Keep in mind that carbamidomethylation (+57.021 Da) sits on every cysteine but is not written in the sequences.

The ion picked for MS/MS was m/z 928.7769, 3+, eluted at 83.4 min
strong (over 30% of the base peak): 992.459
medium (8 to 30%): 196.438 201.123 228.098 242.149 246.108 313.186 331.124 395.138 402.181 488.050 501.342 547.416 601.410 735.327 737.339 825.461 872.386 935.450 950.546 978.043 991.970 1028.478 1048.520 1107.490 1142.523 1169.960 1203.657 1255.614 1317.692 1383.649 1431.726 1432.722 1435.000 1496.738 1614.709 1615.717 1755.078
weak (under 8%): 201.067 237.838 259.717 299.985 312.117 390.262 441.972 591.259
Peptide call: SASISQDLNGPMSLQLNGVHGNSTNDK
Posterior probability: 90%
Formula: C113H186N36O44S | Theoretical neutral mass: 2783.3144 Da | Precursor error: -2.0 ppm | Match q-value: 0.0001 | Protein: Si:ch211-243g18.2 (si:ch211-243g18.2, A0A671XZM5) | Taxon: Sparus aurata | Order taken from the database: S1-S3, I4-D7, N9-S13, G18-V19, G21-K27
Ions assigned:
228.098 → b3-H2O
246.108 → b3
331.124 → int. SQD
735.327 → y7
872.386 → y8
991.970 → y19++
1028.478 → y10
1048.520 → y20++
1142.523 → y11
1255.614 → y12
1383.649 → y13
1496.738 → y14

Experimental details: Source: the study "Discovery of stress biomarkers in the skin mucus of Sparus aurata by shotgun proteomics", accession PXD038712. Organism: Sparus aurata. Recorded for this sample: material: skin mucus; treatment: hypoxia. The enzyme used for digestion was trypsin. Instrument = Q Exactive.